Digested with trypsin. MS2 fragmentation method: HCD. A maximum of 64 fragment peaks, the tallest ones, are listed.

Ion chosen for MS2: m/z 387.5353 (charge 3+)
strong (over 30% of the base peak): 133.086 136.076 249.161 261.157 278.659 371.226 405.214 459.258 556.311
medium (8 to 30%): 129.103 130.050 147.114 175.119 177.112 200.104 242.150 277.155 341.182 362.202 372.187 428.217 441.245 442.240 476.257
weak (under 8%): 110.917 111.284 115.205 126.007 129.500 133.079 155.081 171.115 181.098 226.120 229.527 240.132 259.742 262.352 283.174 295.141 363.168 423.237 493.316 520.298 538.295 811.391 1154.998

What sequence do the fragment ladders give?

The precursor's neutral mass is 1159.584 Da, given m/z 387.5353 and charge 3+.

Stepping through the y ions from the C-terminus, beginning from water plus a proton (19.018):
y1 147.114: +128.096 = K
y2 261.157: +114.043 = N
y3 362.202: +101.045 = T
y4 459.258: +97.056 = P
y5 556.311: +97.053 = P
The last y ion falls 604.28 short of MH+, which corresponds to residues not identified by this step

b ions: N-terminus first, starting mass one proton (1.007):
b2 277.155: +276.148 = possibly L/I + Y
b3 405.214: +128.059 = Q
b4 476.257: +71.043 = A

Between the cleavages of b 476.257 and y 556.311, by the precursor mass: 129.03 = E

Together the steps give {276.148}QAEPPTNK, with each open stretch written as its mass.

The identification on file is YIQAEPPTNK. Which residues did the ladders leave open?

276.148: YI, 276.147 by calculation
Calculated mass 1159.587 Da; observed 1159.584 Da.

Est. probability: 99%
Fragment annotation: y1-H2O 129.103; imm Y 136.076; y1 147.114; int. QA 200.104; int. IQ 242.150; a2 249.161; y2 261.157; b2 277.155; y5^2 278.659; y3 362.202; b3 405.214; y4-H2O 441.245; y4 459.258; b4 476.257; y5-H2O 538.295; y5 556.311